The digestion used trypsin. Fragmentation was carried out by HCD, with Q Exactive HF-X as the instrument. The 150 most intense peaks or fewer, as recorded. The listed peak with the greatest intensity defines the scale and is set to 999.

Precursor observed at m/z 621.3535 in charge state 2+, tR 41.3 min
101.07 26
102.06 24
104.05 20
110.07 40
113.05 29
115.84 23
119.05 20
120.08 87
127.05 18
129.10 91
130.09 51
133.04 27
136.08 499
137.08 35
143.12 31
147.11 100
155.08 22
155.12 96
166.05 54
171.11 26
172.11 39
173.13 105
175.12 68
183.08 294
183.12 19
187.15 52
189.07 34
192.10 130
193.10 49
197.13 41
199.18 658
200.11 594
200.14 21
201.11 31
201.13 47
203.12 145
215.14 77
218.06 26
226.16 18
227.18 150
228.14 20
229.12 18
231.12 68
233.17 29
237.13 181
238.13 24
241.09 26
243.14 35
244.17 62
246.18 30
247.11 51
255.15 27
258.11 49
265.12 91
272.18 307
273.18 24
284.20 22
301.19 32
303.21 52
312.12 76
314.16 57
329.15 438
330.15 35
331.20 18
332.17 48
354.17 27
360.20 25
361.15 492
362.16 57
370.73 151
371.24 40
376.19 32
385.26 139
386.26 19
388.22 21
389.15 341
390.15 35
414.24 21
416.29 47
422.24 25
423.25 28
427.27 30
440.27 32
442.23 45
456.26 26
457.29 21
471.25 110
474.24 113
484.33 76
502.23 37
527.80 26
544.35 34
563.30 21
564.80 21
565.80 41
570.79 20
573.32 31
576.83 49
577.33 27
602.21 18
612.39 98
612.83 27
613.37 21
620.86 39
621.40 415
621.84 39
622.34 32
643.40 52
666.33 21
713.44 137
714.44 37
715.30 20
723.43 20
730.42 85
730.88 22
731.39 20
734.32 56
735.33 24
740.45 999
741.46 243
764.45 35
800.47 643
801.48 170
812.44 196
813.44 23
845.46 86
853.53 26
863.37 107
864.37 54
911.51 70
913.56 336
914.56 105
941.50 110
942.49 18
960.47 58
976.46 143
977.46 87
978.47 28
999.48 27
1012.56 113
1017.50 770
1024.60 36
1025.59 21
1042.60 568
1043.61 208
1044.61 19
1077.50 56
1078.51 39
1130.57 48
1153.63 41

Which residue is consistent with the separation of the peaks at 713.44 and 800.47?
The residue mass of serine (S) is 87.03, which matches the gap of 87.03.

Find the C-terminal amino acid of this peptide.
That is arginine (R).

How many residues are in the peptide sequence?
The peptide is 11 residues long.

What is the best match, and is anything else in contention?
#1 AQEISTQVLPR (very strong)

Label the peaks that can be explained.
101.07 Q immonium, 102.06 E immonium, 172.11 a2, 175.12 y1, 183.08 b2-NH3, 200.11 b2, 201.11 b2 M+1, 255.15 y2-NH3, 272.18 y2, 273.18 y2 M+1, 312.12 b3-NH3, 329.15 b3, 330.15 b3 M+1, 385.26 y3, 386.26 y3 M+1, 414.24 a4, 442.23 b4, 484.33 y4, 576.83 y10-H2O²⁺, 577.33 y10-H2O²⁺ M+1, 612.39 y5, 713.44 y6, 714.44 y6 M+1, 800.47 y7, 801.48 y7 M+1, 913.56 y8, 914.56 y8 M+1, 1024.60 y9-H2O, 1042.60 y9, 1043.61 y9 M+1, 1044.61 y9 M+2, 1153.63 y10-NH3
Looks chimeric with: LIGDDGEQLGVK, charge 2, m/z 622.34; its peaks: 147.11 y1, 227.18 b2, 246.18 y2, 284.20 b3, 303.21 y3, 416.29 y4, 544.35 y5, 730.42 y7, 960.47 y9, 1017.50 y10